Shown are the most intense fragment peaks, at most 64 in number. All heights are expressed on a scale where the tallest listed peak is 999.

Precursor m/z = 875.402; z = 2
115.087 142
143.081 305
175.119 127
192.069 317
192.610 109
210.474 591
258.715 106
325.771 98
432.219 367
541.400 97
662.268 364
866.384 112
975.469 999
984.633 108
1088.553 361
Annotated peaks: y1 (175.12); y3 (432.22); y5 (662.27); y8 (975.47); y9 (1088.55); b2 (143.08); a2 (115.09)
Best candidate: AAENEM[Oxidation]IVTLDDQER
Probability correct: 90%
PTMs: oxidation on M6 | Molecular formula: C70H116N20O30S | Monoisotopic mass: 1748.7887 Da | Share of listed intensity explained: 63% | Bond coverage: 6 of 14 | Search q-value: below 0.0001

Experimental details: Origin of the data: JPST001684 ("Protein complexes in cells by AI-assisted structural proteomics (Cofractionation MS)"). The material is from Bacillus subtilis subsp. subtilis str. 168. The proteins underwent trypsin digestion. MS used: Q Exactive.